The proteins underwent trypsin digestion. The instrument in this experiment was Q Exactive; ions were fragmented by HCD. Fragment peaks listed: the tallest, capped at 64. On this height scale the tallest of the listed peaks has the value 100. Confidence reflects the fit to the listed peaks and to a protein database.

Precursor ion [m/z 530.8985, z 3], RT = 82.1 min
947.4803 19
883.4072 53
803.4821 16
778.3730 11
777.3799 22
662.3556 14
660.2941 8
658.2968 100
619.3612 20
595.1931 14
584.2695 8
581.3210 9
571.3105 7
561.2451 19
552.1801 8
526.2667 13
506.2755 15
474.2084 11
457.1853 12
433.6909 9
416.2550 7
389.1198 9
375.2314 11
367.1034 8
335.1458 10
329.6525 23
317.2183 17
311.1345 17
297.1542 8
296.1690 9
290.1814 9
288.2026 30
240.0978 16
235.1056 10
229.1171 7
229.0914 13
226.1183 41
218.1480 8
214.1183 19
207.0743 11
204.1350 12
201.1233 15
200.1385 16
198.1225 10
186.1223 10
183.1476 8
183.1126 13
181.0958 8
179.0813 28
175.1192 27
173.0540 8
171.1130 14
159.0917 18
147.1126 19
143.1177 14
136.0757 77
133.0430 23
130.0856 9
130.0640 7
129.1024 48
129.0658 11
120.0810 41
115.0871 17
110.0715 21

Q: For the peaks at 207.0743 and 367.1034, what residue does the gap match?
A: The spacing of 160.0291 matches cysteine (C) with carbamidomethylation, whose residue mass is 160.0306.

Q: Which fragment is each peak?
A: imm C(cam) (133.0430); imm Y (136.0757); y1 (175.1192); a1 (179.0813); b1 (207.0743); GNG internal (229.0914); y5²⁺ (329.6525); y2 (335.1458); b2 (367.1034); y7-NH3²⁺ (433.6909); y4 (561.2451); b5 (595.1931); y5 (658.2968); y7 (883.4072)

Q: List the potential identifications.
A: [Carbamyl]-YC[Carbamidomethyl]GNGIPQPPEC[Carbamidomethyl]R (0.90)

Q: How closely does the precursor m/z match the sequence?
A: m/z (calc) = 530.8978; error = +1.4 ppm.

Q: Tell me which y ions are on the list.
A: y1, y2, y4, y5 and y7.